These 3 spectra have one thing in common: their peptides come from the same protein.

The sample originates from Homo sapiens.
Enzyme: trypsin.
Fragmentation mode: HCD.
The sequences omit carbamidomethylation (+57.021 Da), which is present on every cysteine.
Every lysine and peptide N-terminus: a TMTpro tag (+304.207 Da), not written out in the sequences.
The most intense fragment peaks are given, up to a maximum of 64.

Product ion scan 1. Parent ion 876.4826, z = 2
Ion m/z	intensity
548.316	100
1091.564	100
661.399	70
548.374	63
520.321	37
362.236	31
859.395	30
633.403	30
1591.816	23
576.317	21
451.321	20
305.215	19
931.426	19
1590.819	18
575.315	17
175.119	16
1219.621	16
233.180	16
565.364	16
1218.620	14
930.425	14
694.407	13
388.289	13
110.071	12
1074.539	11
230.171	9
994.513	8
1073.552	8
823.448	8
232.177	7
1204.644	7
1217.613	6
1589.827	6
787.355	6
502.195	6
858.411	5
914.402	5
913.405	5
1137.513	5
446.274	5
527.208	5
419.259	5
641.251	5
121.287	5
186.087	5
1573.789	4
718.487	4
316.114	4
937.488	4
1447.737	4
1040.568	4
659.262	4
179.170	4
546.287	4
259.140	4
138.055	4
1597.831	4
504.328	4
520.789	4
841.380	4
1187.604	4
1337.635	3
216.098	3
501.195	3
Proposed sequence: GWIPGNEENK (99%)
Labelled peaks: 305.22 [cleaved tag] | 362.24 [b1] | 451.32 [y1] | 520.32 [a2] | 527.21 [internal PGNEE] | 546.29 [y7(2+)] | 548.32 [b2] | 565.36 [y2] | 633.40 [a3] | 641.25 [internal PGNEEN] | 661.40 [b3] | 694.41 [y3] | 823.45 [y4] | 937.49 [y5] | 994.51 [y6] | 1073.55 [y7-H2O] | 1074.54 [y7-NH3] | 1091.56 [y7] | 1187.60 [b8] | 1204.64 [y8]

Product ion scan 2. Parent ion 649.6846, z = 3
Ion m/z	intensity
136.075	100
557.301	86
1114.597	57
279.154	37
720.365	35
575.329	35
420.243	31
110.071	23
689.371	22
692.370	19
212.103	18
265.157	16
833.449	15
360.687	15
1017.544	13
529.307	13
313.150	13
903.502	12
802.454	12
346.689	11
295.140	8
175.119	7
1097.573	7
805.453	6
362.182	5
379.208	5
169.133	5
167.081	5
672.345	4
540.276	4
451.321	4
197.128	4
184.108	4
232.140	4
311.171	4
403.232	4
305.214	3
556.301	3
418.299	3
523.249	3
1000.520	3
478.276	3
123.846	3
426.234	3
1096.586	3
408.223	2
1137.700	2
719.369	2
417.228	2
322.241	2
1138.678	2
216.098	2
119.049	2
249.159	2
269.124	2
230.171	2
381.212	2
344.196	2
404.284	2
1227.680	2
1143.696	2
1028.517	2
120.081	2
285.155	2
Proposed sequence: DHYIPNTLNPVFGR (99%)
Labelled peaks: 110.07 [imm H] | 120.08 [imm F] | 136.08 [imm Y] | 169.13 [internal PV-CO] | 175.12 [y1] | 184.11 [internal PN-CO] | 197.13 [internal PV] | 212.10 [internal PN] | 216.10 [internal NT] | 232.14 [y2] | 279.15 [b2(2+)] | 295.14 [internal PNT-H2O] | 305.21 [cleaved tag] | 311.17 [internal NPV] | 313.15 [internal PNT] | 344.20 [internal PVF] | 360.69 [b3(2+)] | 362.18 [y3-NH3] | 379.21 [y3] | 408.22 [b4-H2O(2+)] | 417.23 [b4(2+)] | 420.24 [b1] | 426.23 [internal IPNT] | 478.28 [y4] | 529.31 [a2] | 540.28 [internal PNTLN] | 557.30 [b2] | 575.33 [y5] | 672.35 [y6-NH3] | 689.37 [y6] | 692.37 [a3] | 720.37 [b3] | 802.45 [y7] | 805.45 [a4] | 833.45 [b4] | 903.50 [y8] | 1000.52 [y9-NH3] | 1017.54 [y9] | 1096.59 [y10-H2O] | 1097.57 [y10-NH3] | 1114.60 [y10] | 1227.68 [y11]

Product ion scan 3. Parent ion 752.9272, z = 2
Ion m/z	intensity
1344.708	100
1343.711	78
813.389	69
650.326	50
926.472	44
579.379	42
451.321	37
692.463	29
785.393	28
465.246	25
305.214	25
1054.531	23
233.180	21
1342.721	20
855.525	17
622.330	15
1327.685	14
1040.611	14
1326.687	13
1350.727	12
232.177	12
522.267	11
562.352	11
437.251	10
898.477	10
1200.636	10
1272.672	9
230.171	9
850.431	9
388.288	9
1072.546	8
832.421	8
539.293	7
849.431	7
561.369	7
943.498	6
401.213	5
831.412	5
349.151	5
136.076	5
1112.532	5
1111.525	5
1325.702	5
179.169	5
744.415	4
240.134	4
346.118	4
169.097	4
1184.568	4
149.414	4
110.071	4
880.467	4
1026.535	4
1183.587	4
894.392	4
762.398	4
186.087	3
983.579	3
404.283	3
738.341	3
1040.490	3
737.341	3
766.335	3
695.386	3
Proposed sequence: CGQYIQK (99%)
Labelled peaks: 136.08 [imm Y] | 186.09 [internal GQ] | 305.21 [cleaved tag] | 349.15 [internal GQY] | 437.25 [a1] | 451.32 [y1] | 465.25 [b1] | 522.27 [b2] | 561.37 [y2-H2O] | 562.35 [y2-NH3] | 579.38 [y2] | 622.33 [a3] | 650.33 [b3] | 692.46 [y3] | 744.42 [parent-NH3(2+)] | 785.39 [a4] | 813.39 [b4] | 855.53 [y4] | 898.48 [a5] | 926.47 [b5] | 983.58 [y5] | 1026.54 [a6] | 1040.61 [y6] | 1054.53 [b6]

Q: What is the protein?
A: Myoferlin (MYOF, Q9NZM1).